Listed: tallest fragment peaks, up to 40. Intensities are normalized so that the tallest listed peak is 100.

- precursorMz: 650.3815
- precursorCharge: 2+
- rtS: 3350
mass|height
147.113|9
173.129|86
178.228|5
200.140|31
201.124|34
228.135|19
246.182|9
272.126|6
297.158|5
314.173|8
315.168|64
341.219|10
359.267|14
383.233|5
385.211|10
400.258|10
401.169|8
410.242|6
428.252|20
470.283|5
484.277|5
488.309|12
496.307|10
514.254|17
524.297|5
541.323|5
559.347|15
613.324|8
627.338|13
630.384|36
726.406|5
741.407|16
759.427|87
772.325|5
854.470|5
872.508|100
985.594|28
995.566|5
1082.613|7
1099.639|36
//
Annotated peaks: y1 = 147.113 | y2 = 246.182 | y3 = 359.267 | y4 = 488.309 | y5 = 559.347 | y6 = 630.384 | y7 = 759.427 | y8 = 872.508 | y9 = 985.594 | y10 = 1099.639 | b2 = 201.124 | b3 = 315.168 | b4 = 428.252 | y10-NH3 = 1082.613 | y10-H2O++ = 541.323 | b3-H2O = 297.158 | b4-H2O = 410.242 | a2 = 173.129 | a4 = 400.258 | internal-LN-CO = 200.140 | internal-LN = 228.135 | internal-EAA = 272.126 | internal-LEA = 314.173 | internal-LNL = 341.219 | internal-LEAA = 385.211 | internal-EAAE = 401.169
Hits:
1. SLNLLEAAELVK: 99%
Precursor mass error: +3.0 ppm | Intensity explained: 86% | Bonds covered: 10 of 11 | Neutral mass: 1298.748 Da | Residues the ladder does not order: S1-L2

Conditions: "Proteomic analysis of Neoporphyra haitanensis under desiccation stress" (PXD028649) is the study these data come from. Species: Pyropia haitanensis. Experimental condition: material: thalli; treatment: hydrated (control). The protease used was trypsin. Fragmentation by HCD; spectra measured on Orbitrap Fusion Lumos.